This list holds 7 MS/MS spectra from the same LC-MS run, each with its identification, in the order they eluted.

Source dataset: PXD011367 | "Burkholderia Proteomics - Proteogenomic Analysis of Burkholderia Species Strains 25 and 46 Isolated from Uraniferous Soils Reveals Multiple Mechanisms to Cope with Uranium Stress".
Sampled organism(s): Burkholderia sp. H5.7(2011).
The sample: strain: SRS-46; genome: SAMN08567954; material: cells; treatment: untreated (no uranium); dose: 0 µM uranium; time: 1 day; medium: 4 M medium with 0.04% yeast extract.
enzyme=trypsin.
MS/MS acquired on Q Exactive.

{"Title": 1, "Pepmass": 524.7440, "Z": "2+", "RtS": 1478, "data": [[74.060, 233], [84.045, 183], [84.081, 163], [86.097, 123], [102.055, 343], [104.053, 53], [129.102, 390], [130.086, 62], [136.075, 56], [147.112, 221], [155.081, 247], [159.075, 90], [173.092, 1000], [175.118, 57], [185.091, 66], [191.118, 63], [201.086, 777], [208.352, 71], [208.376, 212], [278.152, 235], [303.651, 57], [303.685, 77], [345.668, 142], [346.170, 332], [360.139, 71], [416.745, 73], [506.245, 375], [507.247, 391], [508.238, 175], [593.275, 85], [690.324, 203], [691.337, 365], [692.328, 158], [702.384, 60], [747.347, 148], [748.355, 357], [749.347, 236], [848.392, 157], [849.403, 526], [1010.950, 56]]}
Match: AETGPSPMMK
How sure: very high, 99%
Other contenders: none
Intensity explained: 56%
Fragment annotation:
74.060 → T immonium
84.045 → E-H2O immonium
84.081 → K-NH3 immonium
102.055 → E immonium
104.053 → M immonium
129.102 → y(1)-H2O
130.086 → y(1)-NH3
147.112 → y(1)
173.092 → a(2)
201.086 → b(2)
278.152 → y(2)
345.668 → y(6)++
360.139 → int(PMM)
506.245 → y(4)
593.275 → y(5)
690.324 → y(6)
747.347 → y(7)
848.392 → y(8)

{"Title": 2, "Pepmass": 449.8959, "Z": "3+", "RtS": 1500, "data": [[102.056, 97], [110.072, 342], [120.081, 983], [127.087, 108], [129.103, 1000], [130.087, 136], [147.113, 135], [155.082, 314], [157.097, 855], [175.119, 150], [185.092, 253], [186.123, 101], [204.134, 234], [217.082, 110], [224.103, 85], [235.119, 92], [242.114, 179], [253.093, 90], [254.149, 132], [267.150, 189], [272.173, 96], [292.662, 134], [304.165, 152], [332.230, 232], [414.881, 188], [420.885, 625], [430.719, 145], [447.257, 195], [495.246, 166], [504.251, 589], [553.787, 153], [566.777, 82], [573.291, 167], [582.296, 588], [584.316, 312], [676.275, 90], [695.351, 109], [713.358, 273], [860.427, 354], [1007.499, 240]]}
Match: SPGVFFEHDKGK
How sure: very high, 99%
Other contenders: none
Intensity explained: 90%
Fragment annotation:
102.056 → E immonium
110.072 → H immonium
120.081 → F immonium
127.087 → int(PG-CO)
129.103 → y(1)-H2O
130.087 → y(1)-NH3
147.113 → y(1)
155.082 → int(PG)
157.097 → a(2)
185.092 → b(2)
186.123 → y(2)-H2O
204.134 → y(2)
224.103 → b(3)-H2O
242.114 → b(3)
253.093 → int(HD)
254.149 → int(PGV)
292.662 → y(5)++
304.165 → int(GVF)
332.230 → y(3)
420.885 → y(11)+++
430.719 → y(7)++
447.257 → y(4)
495.246 → y(8)-H2O++
504.251 → y(8)++
553.787 → y(9)++
573.291 → y(10)-H2O++
582.296 → y(10)++
584.316 → y(5)
695.351 → y(6)-H2O
713.358 → y(6)
860.427 → y(7)
1007.499 → y(8)

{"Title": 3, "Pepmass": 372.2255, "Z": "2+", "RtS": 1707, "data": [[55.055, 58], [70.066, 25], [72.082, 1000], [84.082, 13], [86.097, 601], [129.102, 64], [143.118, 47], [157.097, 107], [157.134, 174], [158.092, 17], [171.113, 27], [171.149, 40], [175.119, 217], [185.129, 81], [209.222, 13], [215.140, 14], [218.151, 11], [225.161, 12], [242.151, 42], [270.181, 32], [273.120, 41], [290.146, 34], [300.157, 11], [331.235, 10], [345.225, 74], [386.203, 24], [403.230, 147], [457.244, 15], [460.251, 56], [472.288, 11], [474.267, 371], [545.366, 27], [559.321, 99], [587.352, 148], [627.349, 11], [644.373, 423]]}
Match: VGLALDR
How sure: very high, 99%
Other contenders: none
Intensity explained: 89%
Fragment annotation:
72.082 → V immonium
86.097 → L/I immonium
129.102 → a(2)
143.118 → int(GL-CO)
157.097 → b(2)
157.134 → int(LA-CO)
158.092 → y(1)-NH3
171.113 → int(GL)
175.119 → y(1)
185.129 → int(LA)
242.151 → int(GLA)
270.181 → b(3)
273.120 → y(2)-NH3
290.146 → y(2)
300.157 → int(ALD)
386.203 → y(3)-NH3
403.230 → y(3)
457.244 → y(4)-NH3
474.267 → y(4)
587.352 → y(5)
627.349 → y(6)-NH3
644.373 → y(6)

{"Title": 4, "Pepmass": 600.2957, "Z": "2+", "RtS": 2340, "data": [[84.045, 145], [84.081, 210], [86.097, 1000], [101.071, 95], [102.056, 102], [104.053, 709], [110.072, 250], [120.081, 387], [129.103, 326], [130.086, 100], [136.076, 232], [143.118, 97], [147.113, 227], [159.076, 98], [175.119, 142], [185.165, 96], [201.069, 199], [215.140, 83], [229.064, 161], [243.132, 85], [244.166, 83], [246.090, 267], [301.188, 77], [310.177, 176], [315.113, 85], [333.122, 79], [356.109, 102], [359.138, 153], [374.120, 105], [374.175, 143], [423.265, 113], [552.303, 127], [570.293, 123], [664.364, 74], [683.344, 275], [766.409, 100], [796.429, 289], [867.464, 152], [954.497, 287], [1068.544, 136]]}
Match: MNSALMELYK
How sure: very high, 99%
Other contenders: none
Intensity explained: 73%
Fragment annotation:
84.045 → E-H2O immonium
84.081 → K-NH3 immonium
86.097 → L/I immonium
102.056 → E immonium
104.053 → M immonium
129.103 → y(1)-H2O
130.086 → y(1)-NH3
136.076 → Y immonium
147.113 → y(1)
159.076 → int(SA)
215.140 → int(EL-CO)
229.064 → b(2)-NH3
243.132 → int(EL)
246.090 → b(2)
310.177 → y(2)
315.113 → b(3)-H2O
333.122 → b(3)
374.175 → int(LME)
423.265 → y(3)
552.303 → y(4)
683.344 → y(5)
796.429 → y(6)
867.464 → y(7)
954.497 → y(8)
1068.544 → y(9)

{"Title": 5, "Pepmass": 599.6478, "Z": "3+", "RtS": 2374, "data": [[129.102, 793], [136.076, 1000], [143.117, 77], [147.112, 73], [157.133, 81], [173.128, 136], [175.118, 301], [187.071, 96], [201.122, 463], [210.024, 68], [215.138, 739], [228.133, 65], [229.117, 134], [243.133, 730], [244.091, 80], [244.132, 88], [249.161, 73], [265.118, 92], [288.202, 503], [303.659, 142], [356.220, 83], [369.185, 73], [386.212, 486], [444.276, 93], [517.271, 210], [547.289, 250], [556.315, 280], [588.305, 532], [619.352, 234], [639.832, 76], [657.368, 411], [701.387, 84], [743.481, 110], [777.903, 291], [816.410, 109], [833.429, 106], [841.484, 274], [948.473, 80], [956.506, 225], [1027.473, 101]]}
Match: IEYLANHDALTGLPNR
How sure: very high, 99%
Other contenders: none
Intensity explained: 54%
Fragment annotation:
136.076 → Y immonium
175.118 → y(1)
187.071 → int(DA)
215.138 → a(2)
243.133 → b(2)
369.185 → y(3)-NH3
386.212 → y(3)
547.289 → y(10)++
556.315 → y(5)
639.832 → y(12)++
657.368 → y(6)
777.903 → y(14)++
841.484 → y(8)
956.506 → y(9)
1027.473 → b(9)

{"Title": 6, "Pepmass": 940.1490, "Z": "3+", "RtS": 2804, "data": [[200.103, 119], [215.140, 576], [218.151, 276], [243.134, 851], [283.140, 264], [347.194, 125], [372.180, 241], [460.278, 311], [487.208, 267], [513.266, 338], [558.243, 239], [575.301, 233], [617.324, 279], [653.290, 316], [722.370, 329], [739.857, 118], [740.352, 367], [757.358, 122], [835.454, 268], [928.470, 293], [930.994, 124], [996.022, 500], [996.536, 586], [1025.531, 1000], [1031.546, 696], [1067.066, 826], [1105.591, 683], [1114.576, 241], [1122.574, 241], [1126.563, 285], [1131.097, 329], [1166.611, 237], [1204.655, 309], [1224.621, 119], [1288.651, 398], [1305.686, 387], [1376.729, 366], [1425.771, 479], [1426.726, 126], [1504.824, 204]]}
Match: LEEDAQAAGTAAADKATVGNVLFDIEAK
How sure: very high, 99%
Other contenders: none
Intensity explained: 65%
Fragment annotation:
200.103 → int(AQ)
215.140 → a(2)
218.151 → y(2)
243.134 → b(2)
347.194 → y(3)
372.180 → b(3)
460.278 → y(4)
487.208 → b(4)
558.243 → b(5)
575.301 → y(5)
722.370 → y(6)
757.358 → b(16)++
835.454 → y(7)
996.022 → y(20)++
1031.546 → y(21)++
1067.066 → y(22)++
1105.591 → y(10)
1122.574 → b(23)++
1131.097 → y(23)++
1166.611 → y(24)++
1204.655 → y(11)
1288.651 → y(26)++
1305.686 → y(12)
1376.729 → y(13)
1504.824 → y(14)

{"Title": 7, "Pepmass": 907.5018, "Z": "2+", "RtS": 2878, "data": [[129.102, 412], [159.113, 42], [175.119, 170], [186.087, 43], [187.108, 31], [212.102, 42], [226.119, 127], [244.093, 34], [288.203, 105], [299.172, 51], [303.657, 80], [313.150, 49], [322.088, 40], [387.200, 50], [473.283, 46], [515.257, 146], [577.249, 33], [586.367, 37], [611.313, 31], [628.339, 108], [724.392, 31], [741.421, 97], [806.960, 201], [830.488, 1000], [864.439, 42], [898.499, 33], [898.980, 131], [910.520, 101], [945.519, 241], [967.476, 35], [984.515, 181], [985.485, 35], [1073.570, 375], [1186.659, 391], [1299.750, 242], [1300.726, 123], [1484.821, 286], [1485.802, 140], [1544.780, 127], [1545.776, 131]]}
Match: SNKGQLLQDPFLNALR
How sure: very high, 99%
Other contenders: none
Intensity explained: 73%
Fragment annotation:
175.119 → y(1)
186.087 → int(GQ)
244.093 → int(QD)
288.203 → y(2)
299.172 → int(GQL)
313.150 → b(3)-NH3
387.200 → b(4)
473.283 → y(4)
515.257 → b(5)
586.367 → y(5)
611.313 → b(6)-NH3
628.339 → b(6)
724.392 → b(7)-NH3
741.421 → b(7)
806.960 → y(14)++
830.488 → y(7)
898.499 → parent-H2O++
898.980 → parent-NH3++
945.519 → y(8)
967.476 → b(9)-NH3
984.515 → b(9)
1073.570 → y(9)
1186.659 → y(10)
1299.750 → y(11)
1484.821 → y(13)